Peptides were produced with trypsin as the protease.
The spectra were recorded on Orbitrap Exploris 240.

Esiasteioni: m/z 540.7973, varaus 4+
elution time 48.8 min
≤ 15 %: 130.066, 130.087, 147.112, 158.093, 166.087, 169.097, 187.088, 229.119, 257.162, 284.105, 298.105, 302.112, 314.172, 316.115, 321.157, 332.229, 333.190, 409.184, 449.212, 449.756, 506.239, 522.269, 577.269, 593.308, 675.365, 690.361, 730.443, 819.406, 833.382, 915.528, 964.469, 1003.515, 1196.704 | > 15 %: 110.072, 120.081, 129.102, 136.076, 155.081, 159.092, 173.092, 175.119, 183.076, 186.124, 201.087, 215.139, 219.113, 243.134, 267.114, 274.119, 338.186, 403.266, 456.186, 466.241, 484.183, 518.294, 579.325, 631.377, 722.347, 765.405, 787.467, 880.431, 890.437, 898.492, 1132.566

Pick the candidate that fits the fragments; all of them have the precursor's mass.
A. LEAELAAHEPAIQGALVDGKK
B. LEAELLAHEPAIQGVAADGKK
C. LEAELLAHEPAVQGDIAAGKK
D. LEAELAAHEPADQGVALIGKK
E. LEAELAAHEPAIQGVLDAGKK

Choice E (LEAELAAHEPAIQGVLDAGKK).

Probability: 0.99
Identified fragments: imm(H) 110.072 | y1-H2O 129.102 | y1-NH3 130.087 | y1 147.112 | a2 215.139 | b2 243.134 | internal AGK 257.162 | b3 314.172 | y3 332.229 | y4 403.266 | internal AAHE 409.184 | y9-NH3(2+) 449.756 | y5 518.294 | b10-H2O(2+) 522.269 | y6 631.377 | y7 730.443 | b15(2+) 765.405 | y8 787.467 | y9-NH3 898.492 | y9 915.528 | b9 964.469 | b11 1132.566 | y12 1196.704
Further peaks fit a co-eluting peptide: EADWLQYR/2 at m/z 540.76, with y1 175.119 | b2 201.087 | b3 316.115 | y3 466.241 | y4 579.325 | y6 880.431